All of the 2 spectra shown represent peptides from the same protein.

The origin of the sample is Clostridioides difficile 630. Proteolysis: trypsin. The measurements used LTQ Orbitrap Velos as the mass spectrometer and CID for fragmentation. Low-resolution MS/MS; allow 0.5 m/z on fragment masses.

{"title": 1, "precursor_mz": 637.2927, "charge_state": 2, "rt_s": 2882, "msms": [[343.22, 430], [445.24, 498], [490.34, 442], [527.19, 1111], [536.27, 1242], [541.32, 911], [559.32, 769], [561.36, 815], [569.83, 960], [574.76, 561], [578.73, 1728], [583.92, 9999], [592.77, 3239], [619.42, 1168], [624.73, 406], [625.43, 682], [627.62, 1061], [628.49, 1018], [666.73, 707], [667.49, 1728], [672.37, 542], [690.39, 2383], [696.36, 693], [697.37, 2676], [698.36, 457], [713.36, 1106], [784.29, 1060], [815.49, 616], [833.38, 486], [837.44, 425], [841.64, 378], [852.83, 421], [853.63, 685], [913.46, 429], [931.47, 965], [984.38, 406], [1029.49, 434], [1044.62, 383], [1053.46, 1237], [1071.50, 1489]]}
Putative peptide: IQTFAEM(ox)M(ox)SLA
P(correct): 0.99
Other contenders: none
Assignments: 690.39 = b6, 1071.50 = b9, 1053.46 = b9-H2O, 713.36 = y6, 784.29 = y7, 931.47 = y8, 561.36 = b5, 672.37 = b6-H2O, 490.34 = b4, 343.22 = b3, 913.46 = y8-H2O, 837.44 = b7, 984.38 = b8

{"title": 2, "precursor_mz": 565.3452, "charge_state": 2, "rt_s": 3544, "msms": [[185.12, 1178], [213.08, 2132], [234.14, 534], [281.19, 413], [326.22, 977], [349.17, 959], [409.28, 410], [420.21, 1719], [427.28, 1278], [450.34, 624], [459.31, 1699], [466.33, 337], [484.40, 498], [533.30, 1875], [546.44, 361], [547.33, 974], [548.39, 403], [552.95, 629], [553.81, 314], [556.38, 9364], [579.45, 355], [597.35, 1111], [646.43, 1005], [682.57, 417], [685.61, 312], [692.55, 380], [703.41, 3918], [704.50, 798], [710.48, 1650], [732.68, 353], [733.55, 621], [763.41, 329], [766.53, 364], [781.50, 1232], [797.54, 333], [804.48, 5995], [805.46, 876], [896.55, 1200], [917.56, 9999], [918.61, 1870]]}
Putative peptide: VLLTGILADSK
P(correct): 0.99
Other contenders: none
Assignments: 917.56 = y9, 556.38 = p-H2O^2, 804.48 = y8, 703.41 = y7, 213.08 = b2, 533.30 = y5, 918.61 = y9+i, 420.21 = y4, 459.31 = y9^2, 710.48 = b7, 427.28 = b4, 781.50 = b8, 896.55 = b9, 185.12 = a2, 597.35 = b6, 646.43 = y6, 326.22 = b3, 349.17 = y3, 805.46 = y8+i, 704.50 = y7+i, 450.34 = y9-H2O^2, 234.14 = y2, 484.40 = b5, 682.57 = a7, 409.28 = b4-H2O, 692.55 = b7-H2O, 579.45 = b6-H2O, 466.33 = b5-H2O

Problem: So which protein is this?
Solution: (R)-2-hydroxyisocaproyl-CoA dehydratase beta subunit (hadC, Q5U923).

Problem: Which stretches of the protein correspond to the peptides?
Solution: VLLTGILADSK (232-242), IQTFAEMMSLA (365-375).

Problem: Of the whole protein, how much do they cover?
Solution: They cover 22 of 375 residues (6%).